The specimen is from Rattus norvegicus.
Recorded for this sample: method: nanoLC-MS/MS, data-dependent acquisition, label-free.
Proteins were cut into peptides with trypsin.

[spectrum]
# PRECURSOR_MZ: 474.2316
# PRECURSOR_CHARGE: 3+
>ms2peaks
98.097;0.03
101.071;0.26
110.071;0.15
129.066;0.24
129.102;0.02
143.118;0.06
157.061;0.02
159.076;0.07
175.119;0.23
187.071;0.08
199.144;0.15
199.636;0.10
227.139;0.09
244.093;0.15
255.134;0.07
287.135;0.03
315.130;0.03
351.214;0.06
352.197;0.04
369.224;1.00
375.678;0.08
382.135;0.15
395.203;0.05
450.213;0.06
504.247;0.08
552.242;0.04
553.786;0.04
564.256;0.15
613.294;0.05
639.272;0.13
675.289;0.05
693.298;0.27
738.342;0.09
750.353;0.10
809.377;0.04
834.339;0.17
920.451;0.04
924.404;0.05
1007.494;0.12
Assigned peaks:
- y1, 175.119
- y3, 369.224
- y5, 613.294
- y6, 750.353
- y6^2, 375.678
- y8, 920.451
- y9, 1007.494
- y9^2, 504.247
- y10^2, 553.786
- b2, 129.066
- b3, 244.093
- b4, 315.130
- y3-H2O, 351.214
- y3-NH3, 352.197
- a2, 101.071
- a4, 287.135
- internal-AD-CO, 159.076
- internal-AD, 187.071
- internal-HED, 382.135
- internal-SGLH, 395.203
- immonium H, 110.071
Putative peptide: GADAVSGLHEDPPR
Certainty: 0.99
Competing matches: none
Modified residues: none
Chemical formula: C59H93N19O22
Precursor error: -0.9 ppm
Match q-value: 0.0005
Protein match: Beta-glucuronidase (Gusb, P06760)
Species: Rattus norvegicus
Peptide ends: one end was not made by the enzyme
Residues whose order the peaks leave open: G1-A2, G7-L8, E10-D11